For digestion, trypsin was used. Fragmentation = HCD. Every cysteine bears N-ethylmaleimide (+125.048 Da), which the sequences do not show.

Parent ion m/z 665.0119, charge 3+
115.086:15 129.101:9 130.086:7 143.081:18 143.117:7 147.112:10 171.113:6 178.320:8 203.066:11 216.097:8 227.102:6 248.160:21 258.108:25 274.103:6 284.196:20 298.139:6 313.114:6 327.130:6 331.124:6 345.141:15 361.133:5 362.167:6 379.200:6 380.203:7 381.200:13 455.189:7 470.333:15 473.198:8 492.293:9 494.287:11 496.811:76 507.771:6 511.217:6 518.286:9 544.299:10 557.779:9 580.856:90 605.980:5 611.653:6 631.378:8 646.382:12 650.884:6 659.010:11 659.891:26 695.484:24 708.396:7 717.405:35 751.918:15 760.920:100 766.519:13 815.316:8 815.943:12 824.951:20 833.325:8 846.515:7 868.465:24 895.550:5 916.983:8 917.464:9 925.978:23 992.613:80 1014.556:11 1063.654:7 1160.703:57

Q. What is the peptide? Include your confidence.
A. AADSQSDGTPAPEAPKPIIK
Chance of being right: 99%

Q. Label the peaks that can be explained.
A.
* 760.920 = y15^2
* 580.856 = y11^2
* 992.613 = y9
* 496.811 = y9^2
* 1160.703 = y11
* 717.405 = y14^2
* 659.891 = y13^2
* 258.108 = b3
* 695.484 = y6
* 868.465 = y17^2
* 925.978 = y18^2
* 824.951 = y16^2
* 143.081 = b2
* 751.918 = y15-H2O^2
* 115.086 = a2
* 345.141 = b4
* 470.333 = y4
* 766.519 = y7
* 815.943 = y16-H2O^2
* 659.010 = prec-H2O^3
* 203.066 = internal DS
* 147.112 = y1
* 129.101 = y1-H2O
* 917.464 = y18-NH3^2
* 216.097 = internal SQ
* 815.316 = b9-H2O
* 631.378 = y12^2
* 833.325 = b9
* 916.983 = y18-H2O^2
* 473.198 = b5
* 1063.654 = y10
* 130.086 = y1-NH3
* 455.189 = b5-H2O
* 708.396 = y14-H2O^2
* 298.139 = internal APE
* 274.103 = internal ADS
* 327.130 = b4-H2O
* 650.884 = y13-H2O^2
* 331.124 = internal DSQ
* 227.102 = internal PE
* 313.114 = internal DSQ-H2O
* 361.133 = internal SDGT
* 895.550 = y8

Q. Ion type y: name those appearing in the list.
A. y1, y4, y6, y7, y8, y9, y10, y11, y12, y13, y14, y15, y16, y17 and y18.

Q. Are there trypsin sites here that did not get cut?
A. The peptide contains none.

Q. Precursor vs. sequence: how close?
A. Calculated m/z 665.0127 implies an error of -1.3 ppm.